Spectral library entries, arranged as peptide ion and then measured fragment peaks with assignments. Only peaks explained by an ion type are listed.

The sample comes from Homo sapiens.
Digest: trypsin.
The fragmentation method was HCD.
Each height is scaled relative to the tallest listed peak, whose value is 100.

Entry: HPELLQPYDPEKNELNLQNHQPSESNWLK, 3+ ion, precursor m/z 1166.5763
1160.91 | 100 precursor-NH3^3+
235.12 | 77 b2
960.48 | 75 y8
1203.10 | 49 y20^2+
718.39 | 47 b6
1093.53 | 41 b9
1160.58 | 35 precursor-H2O^3+
1075.52 | 35 b9-H2O
346.15 | 34 b3-H2O
1390.67 | 28 y23^2+
110.07 | 23 imm H
1261.12 | 21 b21-NH3^2+
590.33 | 21 b5
700.38 | 21 b6-H2O
1071.51 | 19 y9-NH3
581.33 | 16 internal PELLQ
340.19 | 16 internal PEL
1120.89 | 15 y28^3+
129.10 | 14 y1-H2O
1194.58 | 14 y20-NH3^2+
477.25 | 13 b4
647.35 | 13 y5
1269.62 | 11 b21^2+
453.27 | 11 internal PELL
1339.64 | 11 y11
159.09 | 10 imm W
1225.59 | 10 y10
446.28 | 10 y3
1382.15 | 9 y23-NH3^2+
1088.53 | 9 y9
227.10 | 8 internal PE
572.32 | 8 b5-H2O
147.11 | 8 y1
260.20 | 7 y2
364.16 | 7 b3
690.39 | 6 a6
562.33 | 6 a5
ID confidence: 0.99

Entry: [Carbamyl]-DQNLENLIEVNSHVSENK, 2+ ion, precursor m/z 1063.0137
401.14 | 100 b3
514.22 | 51 b4
477.23 | 46 y4
1142.55 | 43 y10
1255.63 | 43 y11
287.10 | 41 b2
914.43 | 31 y8
870.39 | 30 b7
384.11 | 25 b3-NH3
643.27 | 21 b5
261.16 | 20 y2
357.17 | 18 internal NLE
390.20 | 16 y3
1949.94 | 15 y17-NH3
713.35 | 14 y6
ID confidence: 0.99